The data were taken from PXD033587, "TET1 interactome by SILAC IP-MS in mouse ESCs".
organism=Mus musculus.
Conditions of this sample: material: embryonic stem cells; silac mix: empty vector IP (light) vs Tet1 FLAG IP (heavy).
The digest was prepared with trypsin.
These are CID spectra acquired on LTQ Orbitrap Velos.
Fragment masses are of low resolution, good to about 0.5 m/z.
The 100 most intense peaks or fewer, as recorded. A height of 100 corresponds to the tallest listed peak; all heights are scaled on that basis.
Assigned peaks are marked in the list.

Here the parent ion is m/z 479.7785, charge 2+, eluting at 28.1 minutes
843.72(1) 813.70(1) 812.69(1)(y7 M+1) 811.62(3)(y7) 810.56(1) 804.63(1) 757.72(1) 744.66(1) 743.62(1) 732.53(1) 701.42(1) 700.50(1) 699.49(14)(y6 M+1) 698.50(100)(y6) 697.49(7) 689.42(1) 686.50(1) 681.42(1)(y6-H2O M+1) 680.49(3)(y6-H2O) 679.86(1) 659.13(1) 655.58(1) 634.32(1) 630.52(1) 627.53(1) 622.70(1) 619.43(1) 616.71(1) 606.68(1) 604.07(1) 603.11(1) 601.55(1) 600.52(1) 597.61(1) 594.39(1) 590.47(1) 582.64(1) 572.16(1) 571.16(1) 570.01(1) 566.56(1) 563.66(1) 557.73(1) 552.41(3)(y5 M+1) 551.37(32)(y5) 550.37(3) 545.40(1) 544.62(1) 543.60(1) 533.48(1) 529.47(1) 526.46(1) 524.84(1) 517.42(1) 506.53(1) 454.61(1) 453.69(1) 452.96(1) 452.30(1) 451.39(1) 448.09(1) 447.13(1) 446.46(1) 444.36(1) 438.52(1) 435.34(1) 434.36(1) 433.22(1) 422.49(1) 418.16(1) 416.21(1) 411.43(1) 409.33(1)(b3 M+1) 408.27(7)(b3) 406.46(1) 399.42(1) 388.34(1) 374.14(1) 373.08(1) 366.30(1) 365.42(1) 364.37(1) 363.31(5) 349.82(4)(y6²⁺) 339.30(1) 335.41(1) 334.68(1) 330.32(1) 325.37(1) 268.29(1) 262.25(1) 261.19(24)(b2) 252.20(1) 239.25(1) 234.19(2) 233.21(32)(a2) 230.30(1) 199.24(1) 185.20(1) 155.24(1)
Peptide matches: {"FLFPEGIK[Label:13C(6)15N(2)]": "99%"}
Elemental formula: C42[13C]6H71N7[15N]2O11
Precursor error: +1.0 ppm
Explained intensity: 82%
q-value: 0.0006
Observed mass: 957.542 Da
Residues whose order the peaks leave open: P4-K8